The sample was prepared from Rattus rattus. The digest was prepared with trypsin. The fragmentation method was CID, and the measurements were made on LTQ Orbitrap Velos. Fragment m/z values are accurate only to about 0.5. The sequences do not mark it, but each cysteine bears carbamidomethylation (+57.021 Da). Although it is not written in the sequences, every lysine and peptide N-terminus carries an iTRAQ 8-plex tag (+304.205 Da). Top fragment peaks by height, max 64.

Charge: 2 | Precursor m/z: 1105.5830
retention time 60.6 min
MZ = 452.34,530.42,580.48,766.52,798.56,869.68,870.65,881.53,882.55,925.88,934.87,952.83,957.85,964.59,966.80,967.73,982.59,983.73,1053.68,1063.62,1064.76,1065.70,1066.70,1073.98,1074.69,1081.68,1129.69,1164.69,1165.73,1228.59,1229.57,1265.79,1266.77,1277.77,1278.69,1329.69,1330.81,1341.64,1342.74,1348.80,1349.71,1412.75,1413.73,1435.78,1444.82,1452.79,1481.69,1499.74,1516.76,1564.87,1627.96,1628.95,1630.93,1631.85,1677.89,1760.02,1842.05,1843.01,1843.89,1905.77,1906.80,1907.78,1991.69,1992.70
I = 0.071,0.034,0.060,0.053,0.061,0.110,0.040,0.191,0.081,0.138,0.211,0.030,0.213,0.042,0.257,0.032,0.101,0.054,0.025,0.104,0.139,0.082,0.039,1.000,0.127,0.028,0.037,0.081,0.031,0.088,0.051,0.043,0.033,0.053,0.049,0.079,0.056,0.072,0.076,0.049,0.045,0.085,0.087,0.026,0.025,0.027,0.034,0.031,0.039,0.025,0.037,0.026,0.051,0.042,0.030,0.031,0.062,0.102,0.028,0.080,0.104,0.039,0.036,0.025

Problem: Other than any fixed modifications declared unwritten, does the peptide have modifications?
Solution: Yes. Modification list: oxidation on M8.

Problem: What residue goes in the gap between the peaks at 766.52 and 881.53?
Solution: It works out to 115.01, which fits aspartate (D) (residue mass 115.03).

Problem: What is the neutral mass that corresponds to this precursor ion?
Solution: (m/z − 1.00728) × 2 = 2209.151 Da.

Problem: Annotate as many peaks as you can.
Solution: y4 (798.56), y5 +A (869.68), y7 +M(+15.99)I (1129.69), y9 +TV (1329.69), y10 +D (1444.82), y12 +GE (1630.93), b1 +F (452.34), b2 +Q (580.48), b4 +GE (766.52), b5 +D (881.53), b7 +TV (1081.68), b9 +M(+15.99)I (1341.64), b10 +A (1412.75), b11 +S (1499.74), b12++ +K (966.80), b7-H2O (1063.62), b11-H2O (1481.69), y6 or b6 (982.59), b8 or y8 (1228.59), y5 isotope (870.65), b5 isotope (882.55), y9 isotope (1330.81), b10 isotope (1413.73), y12 isotope (1631.85)

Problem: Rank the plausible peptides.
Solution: FQGEDTVM(+15.99)IASKPY - almost certain

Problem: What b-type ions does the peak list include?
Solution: b1, b2, b4, b5, b7, b9, b10, b11 and b12.

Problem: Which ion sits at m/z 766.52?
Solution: Peak at m/z 766.52, assigned b4: the first 4 residues (FQGE), charge 1+.

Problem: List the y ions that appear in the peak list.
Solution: y4, y5, y7, y9, y10 and y12.

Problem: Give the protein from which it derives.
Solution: Kinesin-1 heavy chain (Kif5b, Q2PQA9, Rattus norvegicus), residues 33 to 46.